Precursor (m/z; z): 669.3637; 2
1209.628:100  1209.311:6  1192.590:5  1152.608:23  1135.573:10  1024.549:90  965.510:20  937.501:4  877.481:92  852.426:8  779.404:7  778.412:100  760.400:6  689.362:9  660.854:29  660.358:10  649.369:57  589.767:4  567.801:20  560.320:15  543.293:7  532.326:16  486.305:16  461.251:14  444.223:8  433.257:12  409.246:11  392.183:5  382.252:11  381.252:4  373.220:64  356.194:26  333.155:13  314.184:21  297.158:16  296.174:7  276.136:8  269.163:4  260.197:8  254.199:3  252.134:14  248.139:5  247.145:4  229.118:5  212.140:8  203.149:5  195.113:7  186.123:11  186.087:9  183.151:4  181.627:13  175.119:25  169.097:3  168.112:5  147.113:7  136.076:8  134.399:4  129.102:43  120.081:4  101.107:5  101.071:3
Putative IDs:
1. KGQFVEYIPTR - near certain, 99%
Modified residues: none
Theoretical neutral mass: 1336.7139 Da
Error: -0.8 ppm
Cleavages seen: 9 of 10
Protein's organism: Arabidopsis thaliana
Observed mass: 1336.713 Da
Fragment matches:
Imm-Q: 101.071
a1: 101.107
Imm-F: 120.081
Imm-Y: 136.076
b2-H2O: 168.112
b2-NH3: 169.097
y1: 175.119
int. GQ: 186.087
b2: 186.123
int. VE: 229.118
int. FV: 247.145
int. QF-CO: 248.139
int. QF: 276.136
b3-H2O: 296.174
b3-NH3: 297.158
b3: 314.184
int. GQF: 333.155
y3-NH3: 356.194
y3: 373.220
int. VEY: 392.183
a4: 433.257
b4-NH3: 444.223
b4: 461.251
y4: 486.305
a5: 532.326
b5-NH3: 543.293
b5: 560.320
y9-H2O++: 567.801
y5: 649.369
p-H2O++: 660.358
p-NH3++: 660.854
b6: 689.362
y6-H2O: 760.400
y6: 778.412
b7: 852.426
y7: 877.481
b8: 965.510
y8: 1024.549
y9-NH3: 1135.573
y9: 1152.608
y10: 1209.628

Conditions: Sample origin: Arabidopsis thaliana. Experimental condition: genotype: DCS3 overexpression (HA tag); treatment: immunoprecipitation bait DCS3 (HA tag). Digestion protease: trypsin. The instrument in this experiment was Orbitrap Fusion; ions were fragmented by HCD.